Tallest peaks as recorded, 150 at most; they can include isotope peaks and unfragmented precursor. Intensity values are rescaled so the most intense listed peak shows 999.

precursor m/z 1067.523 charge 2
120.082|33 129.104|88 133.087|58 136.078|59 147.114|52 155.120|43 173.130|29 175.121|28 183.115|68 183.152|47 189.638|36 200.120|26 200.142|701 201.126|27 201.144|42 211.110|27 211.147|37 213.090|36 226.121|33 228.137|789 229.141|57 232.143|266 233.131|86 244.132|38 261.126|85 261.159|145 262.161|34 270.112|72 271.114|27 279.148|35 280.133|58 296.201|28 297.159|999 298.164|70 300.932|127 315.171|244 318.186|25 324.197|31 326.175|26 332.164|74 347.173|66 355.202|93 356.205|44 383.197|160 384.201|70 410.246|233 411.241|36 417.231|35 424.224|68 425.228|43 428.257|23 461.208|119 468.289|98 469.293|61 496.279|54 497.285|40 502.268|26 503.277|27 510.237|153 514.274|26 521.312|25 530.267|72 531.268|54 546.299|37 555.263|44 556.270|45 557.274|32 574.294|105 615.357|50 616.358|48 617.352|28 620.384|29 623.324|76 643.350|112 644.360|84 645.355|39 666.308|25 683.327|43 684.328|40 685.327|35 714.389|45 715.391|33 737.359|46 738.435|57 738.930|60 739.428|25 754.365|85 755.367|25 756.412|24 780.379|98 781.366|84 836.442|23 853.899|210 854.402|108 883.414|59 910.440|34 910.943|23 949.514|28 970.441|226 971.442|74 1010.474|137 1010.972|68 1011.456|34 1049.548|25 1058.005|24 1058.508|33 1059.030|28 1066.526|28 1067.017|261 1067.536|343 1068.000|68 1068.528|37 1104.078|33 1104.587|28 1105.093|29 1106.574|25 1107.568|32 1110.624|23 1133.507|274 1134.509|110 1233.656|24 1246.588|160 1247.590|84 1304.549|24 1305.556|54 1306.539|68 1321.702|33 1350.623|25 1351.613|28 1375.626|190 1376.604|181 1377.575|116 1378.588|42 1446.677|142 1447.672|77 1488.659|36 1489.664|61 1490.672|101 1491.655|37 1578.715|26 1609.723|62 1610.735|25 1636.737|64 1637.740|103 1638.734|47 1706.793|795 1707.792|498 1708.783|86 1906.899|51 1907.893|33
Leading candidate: NISLPYAELYSEMIYDGR
ID confidence: high
Chemical formula: C96H144N22O31S; Calculated monoisotopic mass: 2133.0089 Da; Matched intensity: 59%; Bond coverage: 16 of 17; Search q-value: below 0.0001; Species: Leuconostoc gasicomitatum
Identified fragments: imm. Y 136.08 | IS-CO internal 173.13 | y1 175.12 | IS-H2O internal 183.12 | LP-CO internal 183.15 | a2 200.14 | IS internal 201.13 | a2 M+1 201.14 | b2-NH3 211.11 | LP internal 211.15 | b2 228.14 | b2 M+1 229.14 | y2 232.14 | PY-CO internal 233.13 | PY internal 261.13 | b3-H2O 297.16 | b3-H2O M+1 298.16 | b3 315.17 | PYA internal 332.16 | y3 347.17 | b4-H2O 410.25 | b4 428.26 | PYAE internal 461.21 | y4 510.24 | PYAEL internal 574.29 | y5 623.32 | PYAELY internal 737.36 | y6 754.37 | y6 M+1 755.37 | y14 2+ 853.90 | y14 2+ M+1 854.40 | y7 883.41 | y15 2+ 910.44 | y15 2+ M+1 910.94 | y8 970.44 | y8 M+1 971.44 | y9 1133.51 | y9 M+1 1134.51 | y10 1246.59 | y10 M+1 1247.59 | y11 1375.63 | y12 1446.68 | y12 M+1 1447.67 | y13 1609.72 | y13 M+1 1610.74 | y14 1706.79 | y14 M+1 1707.79 | y14 M+2 1708.78 | y16 1906.90 | y16 M+1 1907.89

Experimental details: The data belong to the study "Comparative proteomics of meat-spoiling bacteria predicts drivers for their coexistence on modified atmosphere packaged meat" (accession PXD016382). Experimental condition: material: bacterial cells; medium: meat simulation medium; time: exponential growth phase. Digestion enzyme: trypsin. Mass spectrometer: Q Exactive HF-X. Fragmentation method: HCD.